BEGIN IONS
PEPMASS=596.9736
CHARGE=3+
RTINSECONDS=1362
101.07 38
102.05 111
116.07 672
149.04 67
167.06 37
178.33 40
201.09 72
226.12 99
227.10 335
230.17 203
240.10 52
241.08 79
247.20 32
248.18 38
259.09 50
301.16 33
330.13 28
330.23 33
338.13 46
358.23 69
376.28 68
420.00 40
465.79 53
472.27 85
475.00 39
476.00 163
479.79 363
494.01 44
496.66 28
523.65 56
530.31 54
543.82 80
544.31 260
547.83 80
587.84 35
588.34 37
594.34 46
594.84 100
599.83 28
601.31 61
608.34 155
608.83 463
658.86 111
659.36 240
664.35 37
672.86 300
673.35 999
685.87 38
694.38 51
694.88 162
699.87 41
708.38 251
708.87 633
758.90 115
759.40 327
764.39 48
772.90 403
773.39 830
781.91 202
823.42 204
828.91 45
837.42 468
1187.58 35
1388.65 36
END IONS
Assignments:
| m/z | ion |
|---|---|
| 116.07 | y1 +P |
| 358.23 | b1 +(+229.16)-Q |
| 472.27 | b2 +N |
| 601.31 | b3 +E |
| 479.79 | b4(2+) +K(+229.16) |
| 544.31 | b5(2+) +Q(+0.98) |
| 608.83 | b6(2+) +E |
| 673.35 | b7(2+) +E |
| 708.87 | b8(2+) +A |
| 773.39 | b9(2+) +E |
| 837.42 | b10(2+) +Q |
| 226.12 | y2-H2O |
| 227.10 | y2-NH3 |
| 599.83 | b6-H2O(2+) |
| 664.35 | b7-H2O(2+) |
| 699.87 | b8-H2O(2+) |
| 764.39 | b9-H2O(2+) |
| 828.91 | b10-NH3(2+) |
| 330.23 | a1 |
| 201.09 | internal-EA |
| 241.08 | internal-Q(+0.98)E-H2O |
| 259.09 | internal-Q(+0.98)E |
| 330.13 | internal-EEA |
| 101.07 | imm. Q |
| 102.05 | imm. E |
| 230.17 | whole tag |
Best match: (+229.16)-QNEK(+229.16)Q(+0.98)EEAEQP [0.85] / (+229.16)-QNEK(+229.16)QEEAEQ(+0.98)P [0.05] / (+229.16)-QNEK(+229.16)QEEAEQP via the M+1 peak [0.05]
Chemical formula: C69[13C]8H123N17[15N]2O29
Mass error: +2.6 ppm
Matched intensity: 61%
Cleavages seen: 10 of 10
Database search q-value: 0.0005
Organism: Mus musculus
Observed mass: 1787.899 Da

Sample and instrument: Origin (species): Mus musculus. Sample conditions: strain: C57BL/6J; material: quadriceps muscle; extract: TiO2 phosphopeptide enrichment (acetyl-lysine flow-through); sex: male; mixed groups: young, aged, aged + Corylin, pooled reference. Cleavage enzyme: trypsin. The mass spectrometer was Orbitrap Fusion Lumos.